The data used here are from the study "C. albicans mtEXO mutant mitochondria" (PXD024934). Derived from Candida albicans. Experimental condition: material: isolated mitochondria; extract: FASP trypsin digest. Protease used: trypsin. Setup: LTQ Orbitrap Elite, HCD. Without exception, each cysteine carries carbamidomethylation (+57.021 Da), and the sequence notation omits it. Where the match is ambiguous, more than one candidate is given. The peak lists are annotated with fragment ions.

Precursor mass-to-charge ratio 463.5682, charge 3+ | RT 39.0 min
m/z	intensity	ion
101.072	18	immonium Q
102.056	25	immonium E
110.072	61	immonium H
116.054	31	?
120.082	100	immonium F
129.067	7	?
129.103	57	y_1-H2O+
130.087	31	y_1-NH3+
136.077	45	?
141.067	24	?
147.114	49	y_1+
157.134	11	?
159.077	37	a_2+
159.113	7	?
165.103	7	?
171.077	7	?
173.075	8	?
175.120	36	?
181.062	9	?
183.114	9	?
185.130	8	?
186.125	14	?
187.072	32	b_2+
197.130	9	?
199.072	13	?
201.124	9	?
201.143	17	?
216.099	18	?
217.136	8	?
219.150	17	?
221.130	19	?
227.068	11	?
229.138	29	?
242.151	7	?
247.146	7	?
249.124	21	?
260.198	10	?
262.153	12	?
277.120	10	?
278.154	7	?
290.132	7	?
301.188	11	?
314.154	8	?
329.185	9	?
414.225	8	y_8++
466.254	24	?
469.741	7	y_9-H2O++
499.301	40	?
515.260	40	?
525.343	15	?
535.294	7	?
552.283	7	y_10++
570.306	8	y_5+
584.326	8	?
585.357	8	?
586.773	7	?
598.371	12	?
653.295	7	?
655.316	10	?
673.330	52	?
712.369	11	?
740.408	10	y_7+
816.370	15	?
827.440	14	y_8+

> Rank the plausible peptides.
GEVFESGLHQASK
Match probability: 99%
Other contenders: none close
Likely also present: TGGLVPVQR [z=2] - y_1+ 175.12, b_3+ 216.10, b_4+ 329.19, y_4+ 499.30, y_5+ 598.37